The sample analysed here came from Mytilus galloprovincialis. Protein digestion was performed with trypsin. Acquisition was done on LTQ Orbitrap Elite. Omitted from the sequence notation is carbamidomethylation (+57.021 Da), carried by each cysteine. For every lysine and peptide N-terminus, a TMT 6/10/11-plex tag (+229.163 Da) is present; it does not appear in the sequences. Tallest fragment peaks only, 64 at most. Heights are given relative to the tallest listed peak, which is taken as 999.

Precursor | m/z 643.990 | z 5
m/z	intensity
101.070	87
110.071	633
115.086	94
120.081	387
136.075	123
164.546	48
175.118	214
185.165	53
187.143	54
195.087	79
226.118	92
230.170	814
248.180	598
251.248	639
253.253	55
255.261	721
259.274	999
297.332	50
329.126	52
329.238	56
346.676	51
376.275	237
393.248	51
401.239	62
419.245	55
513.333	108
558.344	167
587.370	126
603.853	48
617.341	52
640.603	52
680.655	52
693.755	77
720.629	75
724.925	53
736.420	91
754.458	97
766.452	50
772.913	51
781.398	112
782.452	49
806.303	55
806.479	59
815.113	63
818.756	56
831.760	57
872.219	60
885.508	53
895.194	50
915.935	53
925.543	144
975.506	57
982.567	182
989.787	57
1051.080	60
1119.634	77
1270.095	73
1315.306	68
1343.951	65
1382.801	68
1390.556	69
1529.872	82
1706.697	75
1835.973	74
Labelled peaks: 101.07 -> immonium Q | 136.08 -> immonium Y | 230.17 -> whole tag | 376.28 -> y1 | 558.34 -> b3 | 587.37 -> y4 | 724.93 -> y10^2 | 754.46 -> b5 | 982.57 -> b7 | 1315.31 -> b18^2
Peptide: SIQPVDIKDTVLGQYVGKPGGK
How sure: fairly confident
Elemental formula: C135[13C]16H251N31[15N]4O40; Monoisotopic mass: 3214.9101 Da; Backbone bonds with an ion: 6 of 21; Protein match: Glucose-6-phosphate 1-dehydrogenase (MGAL_10B052569, A0A8B6F4F8); Taxon: Mytilus galloprovincialis; Order not fixed by the main ion series: S1-Q3, P4-V5, D6-I7, K8-L12, G13-K18, P19-G21